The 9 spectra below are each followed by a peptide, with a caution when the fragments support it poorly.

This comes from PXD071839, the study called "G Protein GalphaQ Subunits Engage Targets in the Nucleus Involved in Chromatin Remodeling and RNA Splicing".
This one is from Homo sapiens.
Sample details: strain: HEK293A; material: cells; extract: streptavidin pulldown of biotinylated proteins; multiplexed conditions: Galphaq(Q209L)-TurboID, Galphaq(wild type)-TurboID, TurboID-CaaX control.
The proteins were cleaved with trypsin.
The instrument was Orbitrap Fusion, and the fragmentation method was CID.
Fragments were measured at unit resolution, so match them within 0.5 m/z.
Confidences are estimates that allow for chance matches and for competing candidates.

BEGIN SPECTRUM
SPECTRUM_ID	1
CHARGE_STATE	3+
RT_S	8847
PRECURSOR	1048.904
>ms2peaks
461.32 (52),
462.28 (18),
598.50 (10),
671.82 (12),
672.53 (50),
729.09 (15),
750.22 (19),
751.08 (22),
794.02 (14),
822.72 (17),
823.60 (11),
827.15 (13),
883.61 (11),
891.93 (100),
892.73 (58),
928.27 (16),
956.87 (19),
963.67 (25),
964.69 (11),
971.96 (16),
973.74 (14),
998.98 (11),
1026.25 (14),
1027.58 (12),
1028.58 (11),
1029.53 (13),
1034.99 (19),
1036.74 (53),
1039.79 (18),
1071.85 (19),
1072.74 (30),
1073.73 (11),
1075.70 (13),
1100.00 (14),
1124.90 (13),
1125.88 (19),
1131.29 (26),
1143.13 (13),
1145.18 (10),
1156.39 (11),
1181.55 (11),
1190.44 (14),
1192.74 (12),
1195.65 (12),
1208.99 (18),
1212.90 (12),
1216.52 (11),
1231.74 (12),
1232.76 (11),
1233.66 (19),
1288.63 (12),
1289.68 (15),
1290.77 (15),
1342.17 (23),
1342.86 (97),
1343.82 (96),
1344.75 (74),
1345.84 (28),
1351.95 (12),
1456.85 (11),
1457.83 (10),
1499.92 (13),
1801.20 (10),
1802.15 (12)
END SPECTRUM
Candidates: {"(tmtpro)-GVPGPFLVC(cam)GPLSTLPN(deam)WM(ox)AEFK(tmtpro) with an M+2 precursor": "50%", "none of these": "50%"}
Peak assignments:
598.50  y2
672.53  y8²⁺
1456.85  y9
729.09  y9²⁺
928.27  y13²⁺
956.87  y14²⁺
1036.74  y15²⁺
1216.52  y18²⁺
1342.17  y21²⁺
461.32  b2
1071.85  b8
1231.74  b9
1288.63  b10
750.22  b12²⁺
1100.00  b18²⁺
1208.99  b20²⁺
891.93  b15-H2O²⁺
462.28  b2 13C
1232.76  b9 13C
1457.83  y9 13C

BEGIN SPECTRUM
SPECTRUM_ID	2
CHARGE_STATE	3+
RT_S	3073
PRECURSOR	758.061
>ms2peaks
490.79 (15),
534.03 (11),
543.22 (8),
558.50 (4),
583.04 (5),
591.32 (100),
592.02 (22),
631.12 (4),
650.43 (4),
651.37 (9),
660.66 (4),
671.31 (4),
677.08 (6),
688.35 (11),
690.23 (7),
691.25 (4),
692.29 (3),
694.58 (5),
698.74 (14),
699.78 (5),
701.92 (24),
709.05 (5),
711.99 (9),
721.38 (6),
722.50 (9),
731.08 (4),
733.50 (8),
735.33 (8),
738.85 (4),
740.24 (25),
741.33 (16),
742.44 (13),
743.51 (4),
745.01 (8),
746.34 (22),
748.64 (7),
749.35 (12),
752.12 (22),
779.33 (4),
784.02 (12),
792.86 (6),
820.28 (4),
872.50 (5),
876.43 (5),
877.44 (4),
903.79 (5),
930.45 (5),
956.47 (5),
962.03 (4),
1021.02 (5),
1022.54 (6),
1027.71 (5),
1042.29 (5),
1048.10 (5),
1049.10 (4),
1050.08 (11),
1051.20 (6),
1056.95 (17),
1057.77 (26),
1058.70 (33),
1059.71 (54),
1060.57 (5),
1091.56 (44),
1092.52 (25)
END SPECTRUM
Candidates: {"(tmtpro)-K(tmtpro)QN(deam)SNSQSTPGSSGQR": "40%", "(tmtpro)-K(tmtpro)QNSN(deam)SQSTPGSSGQR": "25%", "(tmtpro)-K(tmtpro)Q(deam)NSNSQSTPGSSGQR": "15%", "(tmtpro)-K(tmtpro)QNSNSQ(deam)STPGSSGQR": "10%"}
These differ only in where the modification sits.
Peak assignments under the best match:
591.32  y6
688.35  y7
876.43  y9
1091.56  y11
490.79  b3²⁺
784.02  b9-H2O²⁺
752.12  parent-H2O³⁺
1092.52  y11 13C

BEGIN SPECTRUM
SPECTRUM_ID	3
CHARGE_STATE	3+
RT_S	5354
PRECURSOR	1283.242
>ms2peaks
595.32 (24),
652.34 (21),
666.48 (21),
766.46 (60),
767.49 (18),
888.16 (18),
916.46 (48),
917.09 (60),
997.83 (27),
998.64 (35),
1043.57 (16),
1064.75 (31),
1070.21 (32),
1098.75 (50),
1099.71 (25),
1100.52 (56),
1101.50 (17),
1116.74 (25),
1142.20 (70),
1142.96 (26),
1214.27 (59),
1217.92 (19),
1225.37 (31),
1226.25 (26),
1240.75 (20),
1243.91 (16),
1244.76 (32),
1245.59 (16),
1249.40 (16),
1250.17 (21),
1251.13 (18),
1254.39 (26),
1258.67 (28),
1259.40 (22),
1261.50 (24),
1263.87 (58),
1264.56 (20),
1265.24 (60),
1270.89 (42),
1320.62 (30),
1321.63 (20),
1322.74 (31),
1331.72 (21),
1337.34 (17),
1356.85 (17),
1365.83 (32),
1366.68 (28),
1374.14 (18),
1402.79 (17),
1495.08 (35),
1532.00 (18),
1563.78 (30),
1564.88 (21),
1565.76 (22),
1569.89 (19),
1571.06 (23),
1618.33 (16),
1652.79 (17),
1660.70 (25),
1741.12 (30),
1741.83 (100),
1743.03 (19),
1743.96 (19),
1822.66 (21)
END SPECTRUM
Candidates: {"(tmtpro)-GGSGGSH(ox)GGGSGFGGESGGSYGGGEEASGSGGGYGGGSGK(tmtpro)": "75%", "none of these": "25%"}
Peak assignments:
595.32  y3
652.34  y4
766.46  y6
1043.57  y9
1100.52  y10
1244.76  y12
1331.72  y13
666.48  y13²⁺
1402.79  y14
1660.70  y16
888.16  y18²⁺
916.46  y19²⁺
997.83  y20²⁺
1070.21  y22²⁺
1098.75  y23²⁺
1142.20  y24²⁺
1263.87  y27²⁺
1337.34  y28²⁺
1365.83  y29²⁺
1495.08  y33²⁺
1571.06  y34²⁺
1322.74  b13
1652.79  b17
1259.40  b27²⁺
1356.85  y29-H2O²⁺
1250.17  b27-H2O²⁺
1618.33  b37-H2O²⁺
767.49  y6 13C
1101.50  y10 13C
1245.59  y12 13C

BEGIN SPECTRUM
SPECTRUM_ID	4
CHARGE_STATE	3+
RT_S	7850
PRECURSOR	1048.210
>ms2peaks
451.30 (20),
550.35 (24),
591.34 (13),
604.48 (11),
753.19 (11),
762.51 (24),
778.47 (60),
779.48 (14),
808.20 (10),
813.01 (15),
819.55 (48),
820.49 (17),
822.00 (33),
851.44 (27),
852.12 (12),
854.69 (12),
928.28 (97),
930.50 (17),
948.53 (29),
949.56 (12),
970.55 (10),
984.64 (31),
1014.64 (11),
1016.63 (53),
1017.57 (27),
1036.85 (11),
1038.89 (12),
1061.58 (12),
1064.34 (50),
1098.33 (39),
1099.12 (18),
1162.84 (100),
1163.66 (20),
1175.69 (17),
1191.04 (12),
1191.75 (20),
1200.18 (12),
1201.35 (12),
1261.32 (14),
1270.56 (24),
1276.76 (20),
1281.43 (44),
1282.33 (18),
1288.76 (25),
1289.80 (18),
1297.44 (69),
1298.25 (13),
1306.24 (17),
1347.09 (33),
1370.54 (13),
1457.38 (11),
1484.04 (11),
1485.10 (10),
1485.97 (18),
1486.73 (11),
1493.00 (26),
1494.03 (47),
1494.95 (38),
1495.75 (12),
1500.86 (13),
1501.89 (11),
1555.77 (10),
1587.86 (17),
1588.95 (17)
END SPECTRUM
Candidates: {"(tmtpro)-VEAPSLDVH(cam)MDSPDINIEGPDVK(tmtpro)": "60%", "(tmtpro)-VEAPSLDVHMD(cam)SPDINIEGPDVK(tmtpro)": "10%", "none of these": "30%"}
These differ only in where the modification sits.
Peak assignments under the best match:
451.30  y1
550.35  y2
762.51  y4
819.55  y5
948.53  y6
1061.58  y7
1175.69  y8
1288.76  y9
1500.86  y11
1587.86  y12
852.12  y13²⁺
1014.64  y15²⁺
1064.34  y16²⁺
604.48  b3
1016.63  b7
1555.77  b11
778.47  b11²⁺
822.00  b12²⁺
928.28  b14²⁺
984.64  b15²⁺
1098.33  b17²⁺
1162.84  b18²⁺
1191.04  b19²⁺
1297.44  b21²⁺
1347.09  b22²⁺
930.50  y6-H2O
1261.32  y20-H2O²⁺
813.01  b12-H2O²⁺
820.49  y5 13C
949.56  y6 13C
1017.57  b7 13C
1289.80  y9 13C
1501.89  y11 13C
1588.95  y12 13C

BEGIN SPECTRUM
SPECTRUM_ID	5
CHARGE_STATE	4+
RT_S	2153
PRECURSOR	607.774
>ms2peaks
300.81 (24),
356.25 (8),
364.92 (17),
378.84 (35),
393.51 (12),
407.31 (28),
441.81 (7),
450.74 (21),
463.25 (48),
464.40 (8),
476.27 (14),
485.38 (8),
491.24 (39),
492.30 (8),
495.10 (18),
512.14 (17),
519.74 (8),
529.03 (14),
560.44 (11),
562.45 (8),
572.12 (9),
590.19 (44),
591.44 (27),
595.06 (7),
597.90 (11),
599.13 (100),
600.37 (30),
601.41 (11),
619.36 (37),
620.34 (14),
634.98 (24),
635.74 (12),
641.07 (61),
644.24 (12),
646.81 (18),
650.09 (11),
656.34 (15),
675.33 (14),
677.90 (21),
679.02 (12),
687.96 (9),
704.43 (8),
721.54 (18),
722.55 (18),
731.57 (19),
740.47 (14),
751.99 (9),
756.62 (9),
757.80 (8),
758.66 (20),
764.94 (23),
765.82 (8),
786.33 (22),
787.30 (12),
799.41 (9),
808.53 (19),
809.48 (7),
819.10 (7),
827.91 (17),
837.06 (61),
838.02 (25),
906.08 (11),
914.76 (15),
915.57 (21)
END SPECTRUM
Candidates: {"(tmtpro)-GEQHGSSSGSSSSYGQ(deam)HGSGSR": "95%"}
Chemical formula: C89[13C]7H147N31[15N]2O41 | Protein match: Hornerin (HRNR, Q86YZ3)
Peak assignments:
463.25  y5
786.33  y8
562.45  y11²⁺
677.90  y14²⁺
721.54  y15²⁺
764.94  y16²⁺
808.53  y17²⁺
837.06  y18²⁺
491.24  b2
619.36  b3
378.84  b4²⁺
407.31  b5²⁺
450.74  b6²⁺
740.47  b13²⁺
464.40  y5 13C
492.30  b2 13C
620.34  b3 13C
787.30  y8 13C

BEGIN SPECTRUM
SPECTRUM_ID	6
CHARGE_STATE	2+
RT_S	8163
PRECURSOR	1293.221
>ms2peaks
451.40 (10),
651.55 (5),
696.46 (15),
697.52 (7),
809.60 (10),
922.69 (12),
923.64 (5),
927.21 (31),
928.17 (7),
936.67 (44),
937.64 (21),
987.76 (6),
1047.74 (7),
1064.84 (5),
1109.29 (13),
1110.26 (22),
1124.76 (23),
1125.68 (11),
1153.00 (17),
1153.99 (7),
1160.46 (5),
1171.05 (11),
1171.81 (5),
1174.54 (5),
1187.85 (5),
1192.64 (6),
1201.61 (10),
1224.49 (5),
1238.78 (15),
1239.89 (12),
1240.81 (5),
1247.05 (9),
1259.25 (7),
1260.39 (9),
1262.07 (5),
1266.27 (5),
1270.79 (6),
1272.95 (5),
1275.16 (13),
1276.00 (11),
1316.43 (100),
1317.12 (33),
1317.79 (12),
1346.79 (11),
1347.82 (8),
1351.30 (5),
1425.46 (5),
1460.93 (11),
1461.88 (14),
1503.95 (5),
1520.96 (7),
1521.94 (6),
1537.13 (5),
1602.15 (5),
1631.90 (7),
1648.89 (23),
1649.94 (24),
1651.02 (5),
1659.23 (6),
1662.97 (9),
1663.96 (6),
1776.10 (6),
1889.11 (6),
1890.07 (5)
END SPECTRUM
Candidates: {"(tmtpro)-IYDILSDNGPQQPSTTVK(tmtpro) with an M+1 precursor": "85%", "(tmtpro)-IYDILSDN(deam)GPQQPSTTVK(tmtpro)": "15%"}
The extra dalton could be deamidation or an isotope peak.
Chemical formula: C102[13C]14H188N24[15N]4O37 | Protein match: Erbin (ERBIN, Q96RT1)
Peak assignments under the best match:
451.40  y1
651.55  y3
936.67  y6
1064.84  y7
1192.64  y8
1346.79  y10
1460.93  y11
1662.97  y13
1776.10  y14
1889.11  y15
696.46  b3
809.60  b4
922.69  b5
1124.76  b7
1238.78  b8
1520.96  b11
1648.89  b12
1047.74  y7-NH3
1503.95  b11-NH3
1631.90  b12-NH3
697.52  b3 13C
923.64  b5 13C
937.64  y6 13C
1125.68  b7 13C
1239.89  b8 13C
1347.82  y10 13C
1521.94  b11 13C
1649.94  b12 13C
1663.96  y13 13C
1890.07  y15 13C

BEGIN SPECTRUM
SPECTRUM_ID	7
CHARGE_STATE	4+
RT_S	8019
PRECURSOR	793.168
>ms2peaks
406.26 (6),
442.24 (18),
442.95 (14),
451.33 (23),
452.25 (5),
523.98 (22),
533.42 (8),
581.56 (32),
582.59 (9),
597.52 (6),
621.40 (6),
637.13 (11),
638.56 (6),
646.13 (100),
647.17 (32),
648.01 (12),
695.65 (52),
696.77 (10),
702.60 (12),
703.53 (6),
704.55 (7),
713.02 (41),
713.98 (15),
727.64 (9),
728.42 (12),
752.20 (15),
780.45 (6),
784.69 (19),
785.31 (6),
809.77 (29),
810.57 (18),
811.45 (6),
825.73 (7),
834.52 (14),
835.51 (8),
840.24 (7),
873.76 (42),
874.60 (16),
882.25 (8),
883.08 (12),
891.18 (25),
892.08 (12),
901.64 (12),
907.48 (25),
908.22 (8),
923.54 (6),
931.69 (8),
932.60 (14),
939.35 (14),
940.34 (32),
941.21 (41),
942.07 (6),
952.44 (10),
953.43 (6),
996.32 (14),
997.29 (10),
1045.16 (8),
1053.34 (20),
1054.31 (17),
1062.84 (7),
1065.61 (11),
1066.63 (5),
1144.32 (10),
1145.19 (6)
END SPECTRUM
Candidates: {"(tmtpro)-TSQN(deam)SELNNMQDLVEDYK(tmtpro)K(tmtpro)": "80%", "(tmtpro)-TSQ(deam)NSELNNMQDLVEDYK(tmtpro)K(tmtpro)": "10%"}
These differ only in where the modification sits.
Protein match: Keratin, type II cytoskeletal 2 epidermal (KRT2, P35908)
Peak assignments under the best match:
451.33  y1
523.98  y3²⁺
581.56  y4²⁺
646.13  y5²⁺
695.65  y6²⁺
752.20  y7²⁺
809.77  y8²⁺
873.76  y9²⁺
939.35  y10²⁺
1053.34  y12²⁺
702.60  y12³⁺
406.26  b1
621.40  b3
952.44  b6
1065.61  b7
713.02  b10²⁺
834.52  b12²⁺
891.18  b13²⁺
940.34  b14²⁺
1144.32  b17²⁺
931.69  b14-H2O²⁺
996.32  y11²⁺ or b15-H2O²⁺
452.25  y1 13C
953.43  b6 13C
1066.63  b7 13C

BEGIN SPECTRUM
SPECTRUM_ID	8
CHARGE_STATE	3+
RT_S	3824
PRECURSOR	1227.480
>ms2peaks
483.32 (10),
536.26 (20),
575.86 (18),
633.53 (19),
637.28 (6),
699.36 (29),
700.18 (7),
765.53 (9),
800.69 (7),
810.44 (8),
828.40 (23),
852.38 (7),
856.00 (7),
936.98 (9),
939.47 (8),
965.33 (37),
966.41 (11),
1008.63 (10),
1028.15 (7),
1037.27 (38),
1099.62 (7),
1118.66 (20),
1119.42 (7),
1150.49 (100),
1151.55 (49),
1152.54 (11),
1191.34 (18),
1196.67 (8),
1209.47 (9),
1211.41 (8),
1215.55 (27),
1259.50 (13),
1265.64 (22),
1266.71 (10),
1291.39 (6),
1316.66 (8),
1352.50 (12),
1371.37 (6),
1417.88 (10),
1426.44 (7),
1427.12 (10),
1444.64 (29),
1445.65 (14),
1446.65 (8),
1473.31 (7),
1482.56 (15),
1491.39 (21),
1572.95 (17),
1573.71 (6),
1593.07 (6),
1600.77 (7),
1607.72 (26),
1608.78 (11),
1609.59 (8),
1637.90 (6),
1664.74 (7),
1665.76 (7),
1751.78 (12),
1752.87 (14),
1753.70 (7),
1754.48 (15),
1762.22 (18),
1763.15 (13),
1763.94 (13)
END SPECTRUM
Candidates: {"(tmtpro)-TGSSQSSC(cam)C(cam)GQYGSGGSQSC(cam)SN(deam)GQHEYGSC(cam)GR with an M+1 precursor": "90%"}
Chemical formula: C134[13C]7H216N46[15N]2O60S4 | Protein match: Filaggrin-2 (FLG2, Q5D862)
Peak assignments:
536.26  y5
699.36  y6
828.40  y7
965.33  y8
483.32  y8²⁺
1150.49  y10
575.86  y10²⁺
633.53  y11²⁺
1352.50  y12
1008.63  y19²⁺
1037.27  y20²⁺
1118.66  y21²⁺
1211.41  y23²⁺
1371.37  y25²⁺
1637.90  y31²⁺
637.28  b4
765.53  b5
852.38  b6
939.47  b7
1099.62  b8
1259.50  b9
1316.66  b10
1444.64  b11
1607.72  b12
1664.74  b13
1751.78  b14
1491.39  b26²⁺
1572.95  b27²⁺
810.44  y7-H2O
1028.15  y20-H2O²⁺
1265.64  b22²⁺ or y11
1482.56  b26-NH3²⁺ or b26-H2O²⁺
700.18  y6 13C
966.41  y8 13C
1151.55  y10 13C
1445.65  b11 13C
1608.78  b12 13C
1665.76  b13 13C
1752.87  b14 13C

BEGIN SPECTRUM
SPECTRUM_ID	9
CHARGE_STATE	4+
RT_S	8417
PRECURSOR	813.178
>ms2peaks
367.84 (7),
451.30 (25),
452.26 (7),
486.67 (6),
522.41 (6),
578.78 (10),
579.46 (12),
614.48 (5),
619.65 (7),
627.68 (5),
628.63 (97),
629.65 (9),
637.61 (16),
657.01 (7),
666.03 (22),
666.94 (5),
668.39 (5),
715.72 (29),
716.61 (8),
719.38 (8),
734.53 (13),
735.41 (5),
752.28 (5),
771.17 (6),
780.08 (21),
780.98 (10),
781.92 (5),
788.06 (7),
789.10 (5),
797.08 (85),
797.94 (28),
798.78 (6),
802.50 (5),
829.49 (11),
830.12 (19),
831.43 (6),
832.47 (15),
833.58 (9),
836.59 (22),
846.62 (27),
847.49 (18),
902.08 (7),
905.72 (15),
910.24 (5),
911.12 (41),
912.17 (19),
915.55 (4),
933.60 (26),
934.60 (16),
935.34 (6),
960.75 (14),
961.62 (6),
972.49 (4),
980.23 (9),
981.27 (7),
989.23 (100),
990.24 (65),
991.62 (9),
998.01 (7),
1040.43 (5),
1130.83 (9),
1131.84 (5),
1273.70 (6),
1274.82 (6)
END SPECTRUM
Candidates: {"(tmtpro)-LEGDLTGPSVGVEVP(ox)DVELEC(cam)PDAK(tmtpro)": "55%", "(tmtpro)-LEGDLTGPSVGVEVPDVELEC(cam)P(ox)DAK(tmtpro)": "5%", "none of these": "40%"}
These differ only in where the modification sits.
Peak assignments under the best match:
451.30  y1
522.41  y2
734.53  y4
367.84  y4²⁺
797.08  y11²⁺
846.62  y12²⁺
911.12  y13²⁺
960.75  y14²⁺
989.23  y15²⁺
1130.83  y18²⁺
719.38  b4
832.47  b5
933.60  b6
1273.70  b10
666.03  b11²⁺
715.72  b12²⁺
780.08  b13²⁺
829.49  b14²⁺
980.23  y15-H2O²⁺
915.55  b6-H2O
972.49  b7-H2O
637.61  y3 or b10²⁺
452.26  y1 13C
735.41  y4 13C
833.58  b5 13C
934.60  b6 13C